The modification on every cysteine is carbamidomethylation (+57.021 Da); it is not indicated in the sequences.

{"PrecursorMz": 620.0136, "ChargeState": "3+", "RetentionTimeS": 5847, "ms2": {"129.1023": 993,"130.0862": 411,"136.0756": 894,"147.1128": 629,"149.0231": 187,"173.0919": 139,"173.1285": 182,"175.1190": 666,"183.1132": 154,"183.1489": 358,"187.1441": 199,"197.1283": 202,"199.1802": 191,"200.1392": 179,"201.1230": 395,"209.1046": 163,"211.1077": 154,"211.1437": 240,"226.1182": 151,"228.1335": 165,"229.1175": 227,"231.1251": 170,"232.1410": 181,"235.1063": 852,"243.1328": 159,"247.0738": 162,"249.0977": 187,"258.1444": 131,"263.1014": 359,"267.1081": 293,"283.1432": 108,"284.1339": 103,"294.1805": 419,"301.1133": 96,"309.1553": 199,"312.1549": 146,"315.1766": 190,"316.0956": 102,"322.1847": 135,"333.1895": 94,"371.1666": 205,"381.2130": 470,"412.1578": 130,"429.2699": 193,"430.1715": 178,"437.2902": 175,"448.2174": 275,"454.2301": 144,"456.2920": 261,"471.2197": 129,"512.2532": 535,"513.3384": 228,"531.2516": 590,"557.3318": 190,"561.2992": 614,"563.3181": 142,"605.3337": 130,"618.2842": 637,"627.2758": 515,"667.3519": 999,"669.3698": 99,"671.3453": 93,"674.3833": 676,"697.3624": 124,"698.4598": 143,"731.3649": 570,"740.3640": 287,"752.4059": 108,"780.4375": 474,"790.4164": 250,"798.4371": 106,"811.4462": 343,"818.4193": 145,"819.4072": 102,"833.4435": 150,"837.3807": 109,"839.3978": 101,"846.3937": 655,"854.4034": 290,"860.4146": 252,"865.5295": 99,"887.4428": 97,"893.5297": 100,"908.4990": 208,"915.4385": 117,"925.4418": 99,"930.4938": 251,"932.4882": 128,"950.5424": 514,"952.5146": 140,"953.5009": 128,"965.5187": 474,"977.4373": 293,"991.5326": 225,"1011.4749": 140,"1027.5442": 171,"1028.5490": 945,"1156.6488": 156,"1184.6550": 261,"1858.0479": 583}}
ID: GRPQLDIIGPHLISEGR (confidence 0.99)
Modifications: none
Elemental formula: C81H136N26O24
Theoretical neutral mass: 1857.0221 Da
Mass error: -1.7 ppm
Share of listed intensity explained: 22%
Cleavages seen: 10 of 16
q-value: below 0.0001
Observed mass: 1857.019 Da
Order not fixed by the main ion series: G1-D6, S14-E15
Ion assignments:
ion	m/z
y1	175.12
y2	232.14
y4	448.22
int. PQLD	454.23
y5	561.30
b6	667.35
y6	674.38
b7	780.44
y7	811.45
a8	865.53
b8	893.53
y8	908.50
b9	950.54
y9	965.52
b11	1184.66

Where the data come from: The material is from Schistosoma mansoni. Peptides were produced with trypsin as the protease.